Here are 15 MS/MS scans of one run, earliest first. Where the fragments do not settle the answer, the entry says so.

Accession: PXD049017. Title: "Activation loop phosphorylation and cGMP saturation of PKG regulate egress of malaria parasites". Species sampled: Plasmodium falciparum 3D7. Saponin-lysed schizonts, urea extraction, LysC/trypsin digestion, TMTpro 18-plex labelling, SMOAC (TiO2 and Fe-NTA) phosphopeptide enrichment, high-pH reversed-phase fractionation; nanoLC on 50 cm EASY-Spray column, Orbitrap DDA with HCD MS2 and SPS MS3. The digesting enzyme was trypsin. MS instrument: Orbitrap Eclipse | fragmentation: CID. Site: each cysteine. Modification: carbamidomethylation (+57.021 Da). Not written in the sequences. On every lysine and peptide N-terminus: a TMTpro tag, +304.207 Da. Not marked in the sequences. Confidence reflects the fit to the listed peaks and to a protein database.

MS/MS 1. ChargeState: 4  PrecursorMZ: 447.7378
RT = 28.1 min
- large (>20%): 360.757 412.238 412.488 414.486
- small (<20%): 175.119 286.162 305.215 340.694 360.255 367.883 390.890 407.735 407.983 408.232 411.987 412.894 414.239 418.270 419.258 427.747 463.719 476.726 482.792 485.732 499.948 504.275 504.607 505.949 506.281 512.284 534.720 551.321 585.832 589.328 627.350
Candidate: NTS(+79.97)HEDIKR, high / NT(+79.97)SHEDIKR, very low
The doubt is over which residue is modified.
PTMs: phosphorylation on S3
Backbone bonds with an ion: 6 of 8
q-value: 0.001
Annotated peaks, taking the likeliest candidate: 175.119: y1+; 360.757: y3++; 418.270: y4++; 482.792: y5++; 551.321: y6++; 367.883: y6+++; 419.258: b1+; 534.720: b6++; 585.832: y7-H3PO4++; 589.328: b3-H3PO4+; 485.732: b6-H3PO4++; 305.215: intact tag

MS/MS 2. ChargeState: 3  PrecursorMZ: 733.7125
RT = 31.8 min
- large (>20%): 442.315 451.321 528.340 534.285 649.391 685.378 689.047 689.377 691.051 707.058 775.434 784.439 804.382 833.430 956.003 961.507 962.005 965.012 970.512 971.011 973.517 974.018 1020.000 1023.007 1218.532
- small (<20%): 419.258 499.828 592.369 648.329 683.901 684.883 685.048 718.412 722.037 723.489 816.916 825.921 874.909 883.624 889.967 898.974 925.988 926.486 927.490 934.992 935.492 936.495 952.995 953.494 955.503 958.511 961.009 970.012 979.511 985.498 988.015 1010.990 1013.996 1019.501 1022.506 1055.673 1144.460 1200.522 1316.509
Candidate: NDNSS(+79.97)NQGDKK, high / NDNS(+79.97)SNQGDKK, very low
The doubt is over which residue is modified.
PTMs: phosphorylation on S5
Backbone bonds with an ion: 9 of 10
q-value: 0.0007
Annotated peaks, taking the likeliest candidate: 451.321: y1+; 883.624: y2+; 442.315: y2++; 499.828: y3++; 1055.673: y4+; 528.340: y4++; 592.369: y5++; 649.391: y6++; 833.430: y9++; 419.258: b1+; 534.285: b2+; 648.329: b3+; 1144.460: b7+; 1316.509: b9+; 874.909: b10++; 683.901: y7-H3PO4++; 784.439: y9-H3PO4++; 804.382: b5-H3PO4+; 1218.532: b9-H3PO4+; 825.921: b10-H3PO4++

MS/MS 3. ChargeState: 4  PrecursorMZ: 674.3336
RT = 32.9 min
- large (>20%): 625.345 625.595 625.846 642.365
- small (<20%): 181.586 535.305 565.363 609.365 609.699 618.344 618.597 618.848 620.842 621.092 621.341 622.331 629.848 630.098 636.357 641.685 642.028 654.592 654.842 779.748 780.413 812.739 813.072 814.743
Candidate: TEHES(+79.97)YNRKES(+79.97)NK, very low / TEHESY(+79.97)NRKES(+79.97)NK, very low / TEHES(+79.97)Y(+79.97)NRKESNK, very low
The doubt is over which residue is modified.
Annotated peaks, taking the likeliest candidate: 565.363: y2+; 535.305: b2+

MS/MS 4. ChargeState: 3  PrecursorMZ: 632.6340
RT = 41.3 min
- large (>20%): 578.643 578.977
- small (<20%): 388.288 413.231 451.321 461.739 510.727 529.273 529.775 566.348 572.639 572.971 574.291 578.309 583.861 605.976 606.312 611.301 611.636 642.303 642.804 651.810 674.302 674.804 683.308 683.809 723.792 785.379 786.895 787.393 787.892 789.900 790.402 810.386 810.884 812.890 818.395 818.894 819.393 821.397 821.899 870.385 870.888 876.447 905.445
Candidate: YNS(+79.97)RDYM(+15.99)DK, high
PTMs: phosphorylation on S3 and oxidation on M7
Backbone bonds with an ion: 4 of 8
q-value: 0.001
Annotated peaks: 451.321: y1+; 566.348: y2+; 876.447: y4+; 574.291: y6++; 510.727: b5++; 461.739: b5-H3PO4++; 674.302: b8-H3PO4++; 611.301: prec-CH4SO+++; 674.804: b8-H3PO4++ 13C

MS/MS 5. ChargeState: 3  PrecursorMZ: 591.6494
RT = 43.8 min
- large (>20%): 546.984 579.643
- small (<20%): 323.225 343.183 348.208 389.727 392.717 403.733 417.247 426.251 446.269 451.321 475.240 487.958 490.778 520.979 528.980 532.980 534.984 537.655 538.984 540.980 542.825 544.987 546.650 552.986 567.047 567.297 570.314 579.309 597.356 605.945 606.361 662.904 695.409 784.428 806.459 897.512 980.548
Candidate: EHNVIT(+79.97)PM(+15.99)K, high
PTMs: phosphorylation on T6 and oxidation on M8
Backbone bonds with an ion: 5 of 8
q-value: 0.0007
Annotated peaks: 451.321: y1+; 695.409: y3+; 348.208: y3++; 343.183: b3++; 784.428: b4+; 392.717: b4++; 897.512: b5+; 389.727: y4-H3PO4++; 446.269: y5-H3PO4++; 980.548: b6-H3PO4+; 490.778: b6-H3PO4++; 570.314: prec-CH4SO+++

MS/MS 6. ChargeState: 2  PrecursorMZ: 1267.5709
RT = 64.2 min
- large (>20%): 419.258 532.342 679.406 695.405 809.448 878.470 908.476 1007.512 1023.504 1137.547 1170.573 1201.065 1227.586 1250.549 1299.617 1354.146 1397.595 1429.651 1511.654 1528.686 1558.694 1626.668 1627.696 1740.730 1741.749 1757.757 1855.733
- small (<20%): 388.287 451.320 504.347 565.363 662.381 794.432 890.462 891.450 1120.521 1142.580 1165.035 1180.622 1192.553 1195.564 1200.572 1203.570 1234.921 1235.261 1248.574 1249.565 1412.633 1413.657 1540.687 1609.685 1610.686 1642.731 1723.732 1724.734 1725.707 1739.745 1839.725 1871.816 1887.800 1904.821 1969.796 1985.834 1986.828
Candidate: NIYNS(+79.97)EYENDNDNNK, very high
PTMs: phosphorylation on S5
Backbone bonds with an ion: 13 of 14
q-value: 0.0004
Annotated peaks: 451.320: y1+; 565.363: y2+; 679.406: y3+; 794.432: y4+; 908.476: y5+; 1023.504: y6+; 1137.547: y7+; 1429.651: y9+; 1558.694: y10+; 1725.707: y11+; 1839.725: y12+; 419.258: b1+; 532.342: b2+; 695.405: b3+; 809.448: b4+; 1397.595: b8+; 1626.668: b10+; 1855.733: b12+; 1969.796: b13+; 662.381: y3-NH3+; 890.462: y5-H2O+; 891.450: y5-NH3+; 1120.521: y7-NH3+; 1248.574: y8-H2O+; 1249.565: y8-NH3+; 1412.633: y9-NH3+; 1540.687: y10-H2O+; 1741.749: y12-H3PO4+; 1904.821: y13-H3PO4+; 878.470: b5-H3PO4+; 1007.512: b6-H3PO4+; 1170.573: b7-H3PO4+; 1250.549: b7-H2O+; 1299.617: b8-H3PO4+; 1413.657: b9-H3PO4+; 1528.686: b10-H3PO4+; 1642.731: b11-H3PO4+; 1757.757: b12-H3PO4+; 1871.816: b13-H3PO4+; 1985.834: b14-H3PO4+; 504.347: a2+; 1986.828: b14-H3PO4+ 13C

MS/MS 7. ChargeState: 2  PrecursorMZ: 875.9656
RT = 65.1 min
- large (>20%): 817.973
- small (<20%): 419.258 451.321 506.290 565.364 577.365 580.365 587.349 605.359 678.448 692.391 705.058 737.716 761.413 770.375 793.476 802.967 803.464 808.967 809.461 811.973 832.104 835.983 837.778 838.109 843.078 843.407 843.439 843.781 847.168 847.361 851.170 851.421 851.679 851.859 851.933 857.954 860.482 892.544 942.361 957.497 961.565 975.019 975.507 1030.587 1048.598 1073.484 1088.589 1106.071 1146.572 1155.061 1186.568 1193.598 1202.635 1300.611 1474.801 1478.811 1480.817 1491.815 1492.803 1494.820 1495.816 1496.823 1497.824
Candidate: NSVSS(+79.97)VDINK, very high
PTMs: phosphorylation on S5
Backbone bonds with an ion: 9 of 9
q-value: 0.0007
Annotated peaks: 451.321: y1+; 565.364: y2+; 678.448: y3+; 793.476: y4+; 892.544: y5+; 1146.572: y7+; 419.258: b1+; 506.290: b2+; 605.359: b3+; 692.391: b4+; 1073.484: b7+; 1186.568: b8+; 1300.611: b9+; 961.565: y6-H3PO4+; 1048.598: y7-H3PO4+; 587.349: b3-H2O+; 761.413: b5-H3PO4+; 860.482: b6-H3PO4+; 975.507: b7-H3PO4+; 1088.589: b8-H3PO4+; 1202.635: b9-H3PO4+; 577.365: a3+

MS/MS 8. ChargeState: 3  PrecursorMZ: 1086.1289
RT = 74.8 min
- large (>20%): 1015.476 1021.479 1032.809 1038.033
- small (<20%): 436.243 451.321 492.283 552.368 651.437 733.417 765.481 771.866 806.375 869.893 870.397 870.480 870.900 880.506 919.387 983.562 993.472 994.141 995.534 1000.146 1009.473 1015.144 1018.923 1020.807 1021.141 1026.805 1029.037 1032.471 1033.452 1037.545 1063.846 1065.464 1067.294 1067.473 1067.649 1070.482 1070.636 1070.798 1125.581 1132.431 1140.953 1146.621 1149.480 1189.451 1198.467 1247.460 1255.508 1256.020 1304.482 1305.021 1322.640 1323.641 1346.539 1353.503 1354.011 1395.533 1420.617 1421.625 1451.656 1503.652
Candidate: SLNNHIYCS(+79.97)M(+15.99)SES(+79.97)EEDDNVTK, low / SLNNHIYCSM(+15.99)S(+79.97)ES(+79.97)EEDDNVTK, low
The doubt is over which residue is modified.
Annotated peaks, taking the likeliest candidate: 451.321: y1+; 552.368: y2+; 651.437: y3+; 765.481: y4+; 880.506: y5+; 995.534: y6+; 1420.617: y9+; 733.417: b4+; 870.480: b5+; 983.562: b6+; 492.283: b6++; 1146.621: b7+; 1322.640: y9-H3PO4+; 869.893: b12-H3PO4++; 870.397: b12-H3PO4++ 13C; 870.900: b12-H3PO4++ 13C2; 1323.641: y9-H3PO4+ 13C; 1421.625: y9+ 13C

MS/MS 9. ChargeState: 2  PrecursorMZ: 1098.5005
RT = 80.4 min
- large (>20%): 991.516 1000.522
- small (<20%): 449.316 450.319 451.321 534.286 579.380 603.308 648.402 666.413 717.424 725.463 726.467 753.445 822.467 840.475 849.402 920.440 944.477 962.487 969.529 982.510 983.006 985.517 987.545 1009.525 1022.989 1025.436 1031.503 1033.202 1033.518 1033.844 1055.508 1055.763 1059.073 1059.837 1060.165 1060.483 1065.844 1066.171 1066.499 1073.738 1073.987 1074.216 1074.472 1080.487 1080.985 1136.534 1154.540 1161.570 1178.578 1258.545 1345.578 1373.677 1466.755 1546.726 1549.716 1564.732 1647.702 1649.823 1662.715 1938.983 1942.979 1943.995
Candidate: NDSNNLS(+79.97)FS(+79.97)SSQK, high
PTMs: phosphorylation on S7 and phosphorylation on S9
Backbone bonds with an ion: 8 of 12
Annotated peaks: 451.321: y1+; 579.380: y2+; 666.413: y3+; 753.445: y4+; 920.440: y5+; 1662.715: y11+; 534.286: b2+; 849.402: b5+; 962.487: b6+; 648.402: y3-H2O+; 822.467: y5-H3PO4+; 969.529: y6-H3PO4+; 1136.534: y7-H3PO4+; 1564.732: y11-H3PO4+; 603.308: b3-H2O+; 944.477: b6-H2O+; 1031.503: b7-H3PO4+; 1178.578: b8-H3PO4+; 1258.545: b8-H2O+; 1345.578: b9-H3PO4+; 1647.702: b12-H3PO4+

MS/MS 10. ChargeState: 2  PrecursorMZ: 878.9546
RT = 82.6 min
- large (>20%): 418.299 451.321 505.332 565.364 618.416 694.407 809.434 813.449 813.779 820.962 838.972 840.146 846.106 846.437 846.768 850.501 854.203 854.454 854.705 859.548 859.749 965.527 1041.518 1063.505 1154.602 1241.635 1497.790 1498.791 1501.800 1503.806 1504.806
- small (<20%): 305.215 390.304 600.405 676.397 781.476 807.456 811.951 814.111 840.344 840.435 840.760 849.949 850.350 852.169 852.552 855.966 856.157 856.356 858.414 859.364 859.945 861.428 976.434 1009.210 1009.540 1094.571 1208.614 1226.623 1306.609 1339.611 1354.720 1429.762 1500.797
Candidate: ISIYS(+79.97)DENK, very high
PTMs: phosphorylation on S5
Backbone bonds with an ion: 8 of 8
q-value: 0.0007
Annotated peaks: 451.321: y1+; 565.364: y2+; 694.407: y3+; 809.434: y4+; 976.434: y5+; 1339.611: y8+; 418.299: b1+; 505.332: b2+; 618.416: b3+; 781.476: b4+; 1063.505: b6+; 676.397: y3-H2O+; 1041.518: y6-H3PO4+; 1154.602: y7-H3PO4+; 1241.635: y8-H3PO4+; 600.405: b3-H2O+; 850.501: b5-H3PO4+; 965.527: b6-H3PO4+; 1094.571: b7-H3PO4+; 1208.614: b8-H3PO4+; 390.304: a1+; 305.215: intact tag

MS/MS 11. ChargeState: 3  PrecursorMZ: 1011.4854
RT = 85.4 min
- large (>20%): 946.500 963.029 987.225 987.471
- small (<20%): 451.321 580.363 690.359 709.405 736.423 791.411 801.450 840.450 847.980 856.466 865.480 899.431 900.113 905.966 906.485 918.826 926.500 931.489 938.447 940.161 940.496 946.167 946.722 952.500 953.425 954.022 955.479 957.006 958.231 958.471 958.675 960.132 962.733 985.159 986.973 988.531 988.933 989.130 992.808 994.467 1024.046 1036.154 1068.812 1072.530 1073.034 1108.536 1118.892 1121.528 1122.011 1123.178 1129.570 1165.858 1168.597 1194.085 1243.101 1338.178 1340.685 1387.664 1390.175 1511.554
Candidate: EEIDYAT(+79.97)QENKS(+79.97)FEEK, moderate / EEIDY(+79.97)ATQENKS(+79.97)FEEK, very low
The doubt is over which residue is modified.
Annotated peaks, taking the likeliest candidate: 451.321: y1+; 580.363: y2+; 709.405: y3+; 1121.528: y12++; 791.411: b4+; 736.423: y7-H3PO4++; 955.479: y10-H3PO4++; 1072.530: y12-H3PO4++

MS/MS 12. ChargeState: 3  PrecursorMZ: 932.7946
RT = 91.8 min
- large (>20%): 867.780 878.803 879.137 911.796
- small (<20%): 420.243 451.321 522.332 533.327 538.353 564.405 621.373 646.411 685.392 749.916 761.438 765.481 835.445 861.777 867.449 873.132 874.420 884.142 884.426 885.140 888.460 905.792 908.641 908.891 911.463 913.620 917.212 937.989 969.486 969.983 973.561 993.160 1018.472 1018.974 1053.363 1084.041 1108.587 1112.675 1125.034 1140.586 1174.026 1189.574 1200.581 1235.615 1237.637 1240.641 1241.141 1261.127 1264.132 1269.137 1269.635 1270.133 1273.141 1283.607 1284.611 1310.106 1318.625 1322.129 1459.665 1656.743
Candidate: DLLDM(+15.99)YEEEQS(+79.97)CKK, high
PTMs: oxidation on M5 and phosphorylation on S11
Backbone bonds with an ion: 7 of 13
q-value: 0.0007
Annotated peaks: 451.321: y1+; 522.332: y3++; 1018.472: y10++; 420.243: b1+; 533.327: b2+; 646.411: b3+; 761.438: b4+; 1200.581: b7+; 1112.675: y4-H3PO4+; 685.392: y6-H3PO4++; 749.916: y7-H3PO4++; 969.486: y10-H3PO4++; 911.463: prec-CH4SO+++; 1018.974: y10++ 13C

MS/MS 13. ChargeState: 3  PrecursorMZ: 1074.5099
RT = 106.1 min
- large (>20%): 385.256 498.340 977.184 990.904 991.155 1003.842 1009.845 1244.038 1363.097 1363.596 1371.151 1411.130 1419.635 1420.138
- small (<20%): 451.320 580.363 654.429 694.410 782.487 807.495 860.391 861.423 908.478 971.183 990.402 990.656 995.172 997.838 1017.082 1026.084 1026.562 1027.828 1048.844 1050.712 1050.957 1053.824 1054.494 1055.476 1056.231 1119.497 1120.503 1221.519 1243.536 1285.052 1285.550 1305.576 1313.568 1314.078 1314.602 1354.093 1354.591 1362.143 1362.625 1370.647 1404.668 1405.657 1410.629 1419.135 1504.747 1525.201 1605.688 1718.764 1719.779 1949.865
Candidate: NFDNLS(+79.97)NSNSQITEM(+15.99)TNEQGVIPLR, moderate / NFDNLSNS(+79.97)NSQITEM(+15.99)TNEQGVIPLR, very low / NFDNLSNSNS(+79.97)QITEM(+15.99)TNEQGVIPLR, very low
The doubt is over which residue is modified.
Annotated peaks, taking the likeliest candidate: 385.256: y3+; 498.340: y4+; 654.429: y6+; 782.487: y7+; 908.478: b5+; 1605.688: b11+; 1718.764: b12+; 1719.779: b12+ 13C

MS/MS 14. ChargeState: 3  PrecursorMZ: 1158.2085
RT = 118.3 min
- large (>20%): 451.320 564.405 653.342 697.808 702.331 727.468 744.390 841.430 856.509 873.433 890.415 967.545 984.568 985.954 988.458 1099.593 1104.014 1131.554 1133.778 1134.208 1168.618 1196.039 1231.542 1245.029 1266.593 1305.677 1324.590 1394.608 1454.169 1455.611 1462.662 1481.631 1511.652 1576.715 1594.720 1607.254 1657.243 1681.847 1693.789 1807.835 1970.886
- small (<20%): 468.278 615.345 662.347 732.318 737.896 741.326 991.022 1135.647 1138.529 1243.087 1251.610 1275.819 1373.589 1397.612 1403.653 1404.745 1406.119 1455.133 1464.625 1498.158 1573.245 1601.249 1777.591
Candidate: YFEEDENYSLVNYVHS(+79.97)DQEYIK, very high
PTMs: phosphorylation on S16
Backbone bonds with an ion: 20 of 21
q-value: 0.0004
Annotated peaks: 451.320: y1+; 564.405: y2+; 727.468: y3+; 856.509: y4+; 984.568: y5+; 1099.593: y6+; 1266.593: y7+; 1403.653: y8+; 702.331: y8++; 890.415: y11++; 1243.087: y17++; 468.278: b1+; 615.345: b2+; 744.390: b3+; 873.433: b4+; 988.458: b5+; 1231.542: b7+; 1394.608: b8+; 1481.631: b9+; 1594.720: b10+; 1693.789: b11+; 1807.835: b12+; 1970.886: b13+; 1104.014: b15++; 1245.029: b17++; 1373.589: b19++; 1511.652: b21++; 967.545: y5-NH3+; 1168.618: y7-H3PO4+; 1305.677: y8-H3PO4+; 653.342: y8-H3PO4++; 1404.745: y9-H3PO4+; 1681.847: y11-H3PO4+; 841.430: y11-H3PO4++; 991.022: y14-H3PO4++; 1251.610: y18-H3PO4++; 1464.625: b9-NH3+; 1576.715: b10-H2O+; 1138.529: b16-H3PO4++; 1196.039: b17-H3PO4++; 1324.590: b19-H3PO4++; 1406.119: b20-H3PO4++; 1462.662: b21-H3PO4++

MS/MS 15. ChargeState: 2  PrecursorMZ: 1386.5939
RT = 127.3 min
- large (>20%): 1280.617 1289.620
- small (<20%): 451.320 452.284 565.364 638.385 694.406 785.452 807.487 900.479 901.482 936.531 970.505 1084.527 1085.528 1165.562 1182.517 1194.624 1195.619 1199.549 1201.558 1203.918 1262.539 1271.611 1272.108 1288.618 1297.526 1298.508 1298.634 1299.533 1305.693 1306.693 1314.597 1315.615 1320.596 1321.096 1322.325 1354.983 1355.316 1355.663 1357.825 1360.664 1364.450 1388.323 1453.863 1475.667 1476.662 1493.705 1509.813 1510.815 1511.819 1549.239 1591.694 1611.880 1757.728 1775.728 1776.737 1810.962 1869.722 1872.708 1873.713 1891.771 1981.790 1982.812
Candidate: FSVFDS(+79.97)DDNS(+79.97)EEEIENK, high
PTMs: phosphorylation on S6 and phosphorylation on S10
Backbone bonds with an ion: 12 of 16
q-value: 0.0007
Annotated peaks: 451.320: y1+; 565.364: y2+; 694.406: y3+; 807.487: y4+; 936.531: y5+; 1194.624: y7+; 1475.667: y9+; 1872.708: y12+; 452.284: b1+; 638.385: b3+; 785.452: b4+; 900.479: b5+; 1182.517: b7+; 1297.526: b8+; 1084.527: b7-H3PO4+; 1199.549: b8-H3PO4+; 1085.528: b7-H3PO4+ 13C; 1195.619: y7+ 13C; 1476.662: y9+ 13C; 1873.713: y12+ 13C